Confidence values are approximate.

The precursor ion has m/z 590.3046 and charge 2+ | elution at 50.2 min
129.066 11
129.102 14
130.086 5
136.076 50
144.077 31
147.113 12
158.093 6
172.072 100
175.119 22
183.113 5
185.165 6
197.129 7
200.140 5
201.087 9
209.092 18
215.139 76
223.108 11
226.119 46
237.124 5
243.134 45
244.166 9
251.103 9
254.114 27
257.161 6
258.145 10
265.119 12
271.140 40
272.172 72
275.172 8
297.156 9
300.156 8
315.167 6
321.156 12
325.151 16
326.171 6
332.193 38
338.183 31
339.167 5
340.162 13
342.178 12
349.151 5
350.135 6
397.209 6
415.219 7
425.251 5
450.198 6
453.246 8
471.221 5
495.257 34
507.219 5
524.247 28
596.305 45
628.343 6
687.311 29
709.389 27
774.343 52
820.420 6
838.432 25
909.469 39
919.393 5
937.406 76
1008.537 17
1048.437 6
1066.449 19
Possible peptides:
  (carb)-QVAEITYGQK (99%)
Modified residues: carbamylation on the N-terminus
Formula: C51H82N14O18
Theoretical neutral mass: 1178.5932 Da
Matched intensity: 58%
Backbone bonds with an ion: 9 of 9
Protein: Erlin-2 (ERLIN2, O94905)
Neutral mass: 1178.595 Da
Assignments: 147.113 = y1, 275.172 = y2, 332.193 = y3, 495.257 = y4, 596.305 = y5, 709.389 = y6, 838.432 = y7, 909.469 = y8, 1008.537 = y9, 172.072 = b1, 271.140 = b2, 342.178 = b3, 471.221 = b4, 129.102 = y1-H2O, 130.086 = y1-NH3, 257.161 = y2-H2O, 258.145 = y2-NH3, 315.167 = y3-NH3, 820.420 = y7-H2O, 254.114 = b2-NH3, 325.151 = b3-NH3, 144.077 = a1, 197.129 = int IT-H2O, 201.087 = int AE, 215.139 = int IT, 237.124 = int TY-CO, 243.134 = int EI, 265.119 = int TY, 300.156 = int VAE, 349.151 = int YGQ, 415.219 = int AEIT, 450.198 = int TYGQ, 136.076 = Y immonium

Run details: Biological source: Homo sapiens. Sample conditions: clinical group: histologically normal; time: fetal; material: placenta; extract: basic reversed-phase peptide fractionation; method: basic reversed-phase fractionation, LTQ Orbitrap Elite; fraction: 22. MS/MS fragmentation: HCD.